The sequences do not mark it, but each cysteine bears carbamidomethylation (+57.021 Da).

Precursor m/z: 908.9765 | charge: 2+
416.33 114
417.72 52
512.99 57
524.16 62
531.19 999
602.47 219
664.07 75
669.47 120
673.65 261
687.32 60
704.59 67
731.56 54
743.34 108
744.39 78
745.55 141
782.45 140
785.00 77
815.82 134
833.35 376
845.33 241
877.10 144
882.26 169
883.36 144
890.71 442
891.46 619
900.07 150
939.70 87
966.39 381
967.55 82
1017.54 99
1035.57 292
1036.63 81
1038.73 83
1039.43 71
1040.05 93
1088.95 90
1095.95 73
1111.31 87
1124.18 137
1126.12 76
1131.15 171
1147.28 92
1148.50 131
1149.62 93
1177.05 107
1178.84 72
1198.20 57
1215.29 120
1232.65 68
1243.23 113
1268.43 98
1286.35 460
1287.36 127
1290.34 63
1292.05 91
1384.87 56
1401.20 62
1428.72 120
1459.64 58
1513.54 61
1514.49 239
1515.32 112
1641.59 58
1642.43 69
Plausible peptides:
1. (ac)-LTAIDILTTCAADIQR	90%
Modified residues: acetylation on the N-terminus; Formula: C77H133N21O27S; Calculated monoisotopic mass: 1815.9400 Da; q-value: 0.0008; Protein: U5 small nuclear ribonucleoprotein 200 kDa helicase (SNRNP200, O75643); Residues: 1571-1586; Observed mass: 1815.938 Da; Order not shown by the fragments: L1-A3, I4-I6, C10-A11, Q15-R16
Assignments: y3+ 416.33, y4+ 531.19, y5+ 602.47, b6+ 669.47, y13++ 745.55, b7+ 782.45, y7+ 833.35, precursor-H2O++ 900.07, b9-H2O+ 966.39, b9-H2O+ isotope 967.55, y9+ 1035.57, y9+ isotope 1036.63, y10+ 1148.50, y10+ isotope 1149.62, b12+ 1286.35, b12+ isotope 1287.36, b14+ 1514.49, b14+ isotope 1515.32

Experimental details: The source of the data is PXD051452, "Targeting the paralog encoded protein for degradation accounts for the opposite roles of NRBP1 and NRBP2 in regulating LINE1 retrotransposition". Organism(s): Homo sapiens. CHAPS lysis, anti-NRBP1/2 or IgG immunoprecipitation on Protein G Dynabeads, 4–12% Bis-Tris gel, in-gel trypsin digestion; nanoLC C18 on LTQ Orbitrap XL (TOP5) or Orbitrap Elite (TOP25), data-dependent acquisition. Sample details: strain: MCF-7; material: cells; extract: immunoprecipitate, in-gel trypsin digest. Digest: trypsin. Fragment masses are of low resolution, good to about 0.5 m/z.